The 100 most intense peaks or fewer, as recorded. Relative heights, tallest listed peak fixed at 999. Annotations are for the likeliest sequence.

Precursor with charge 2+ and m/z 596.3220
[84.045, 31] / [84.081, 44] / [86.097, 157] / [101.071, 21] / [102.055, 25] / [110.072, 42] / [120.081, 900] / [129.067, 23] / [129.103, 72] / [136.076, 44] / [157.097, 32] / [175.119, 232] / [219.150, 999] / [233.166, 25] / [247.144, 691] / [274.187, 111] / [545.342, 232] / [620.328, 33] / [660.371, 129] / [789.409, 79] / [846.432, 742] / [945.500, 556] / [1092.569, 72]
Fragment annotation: 219.150 a2, 120.081 Imm-F, 846.432 y8, 247.144 b2, 945.500 y9, 545.342 y5, 175.119 y1, 86.097 Imm-L/I, 660.371 y6, 274.187 y2, 789.409 y7, 129.103 int. VG-CO, 1092.569 y10, 157.097 int. VG, 84.045 Imm-E-H2O, 102.055 Imm-E
Proposed peptides:
1. VFVGEDGTLVR (confidence 99%)
Calculated mass: 1190.6295 Da; Intensity explained: 96%; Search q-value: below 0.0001; Observed mass: 1190.629 Da

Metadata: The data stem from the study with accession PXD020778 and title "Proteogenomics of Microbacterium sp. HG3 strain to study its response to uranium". Biological source: Microbacterium sp. Conditions of this sample: strain: HG3. Protease for the digest: trypsin. Instrument for these spectra: Q Exactive HF.